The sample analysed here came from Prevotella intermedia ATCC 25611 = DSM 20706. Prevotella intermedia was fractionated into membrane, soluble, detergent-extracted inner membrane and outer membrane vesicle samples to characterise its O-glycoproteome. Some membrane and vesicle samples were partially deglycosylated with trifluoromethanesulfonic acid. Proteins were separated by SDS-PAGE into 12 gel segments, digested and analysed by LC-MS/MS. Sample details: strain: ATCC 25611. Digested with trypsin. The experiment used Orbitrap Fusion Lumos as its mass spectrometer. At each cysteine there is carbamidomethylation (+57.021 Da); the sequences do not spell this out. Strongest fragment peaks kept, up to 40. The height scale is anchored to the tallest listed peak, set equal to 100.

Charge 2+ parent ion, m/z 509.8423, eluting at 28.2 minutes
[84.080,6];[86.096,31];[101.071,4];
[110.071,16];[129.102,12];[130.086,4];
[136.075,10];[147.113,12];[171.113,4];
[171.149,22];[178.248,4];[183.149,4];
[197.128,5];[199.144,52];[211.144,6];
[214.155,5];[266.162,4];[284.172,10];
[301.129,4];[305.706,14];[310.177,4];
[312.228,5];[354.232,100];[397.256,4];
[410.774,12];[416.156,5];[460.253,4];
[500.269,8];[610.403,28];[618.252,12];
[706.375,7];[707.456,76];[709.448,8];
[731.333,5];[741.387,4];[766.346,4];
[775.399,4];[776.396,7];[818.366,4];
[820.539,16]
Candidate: VVLPPIKPR
Match confidence: very likely
Not ruled out: n/a
Modifications: none | Molecular formula: C49H87N13O10 | Theoretical neutral mass: 1017.6699 Da | Mass error: +0.2 ppm | Explained intensity: 68% | Observed mass: 1017.670 Da
Assigned peaks:
ion	m/z
y5	610.403
y5 2+	305.706
y6	707.456
y6 2+	354.232
y7	820.539
y7 2+	410.774
b2	199.144
b3	312.228
a2	171.149
int LP-CO	183.149
int LP	211.144
immonium K-NH3	84.080
immonium L/I	86.096
Probable second peptide in the scan: TTHYDISPTLLHK (3+), giving y1 147.113, y2 284.172, y3 397.256, b5 618.252, b6 731.333, b7 818.366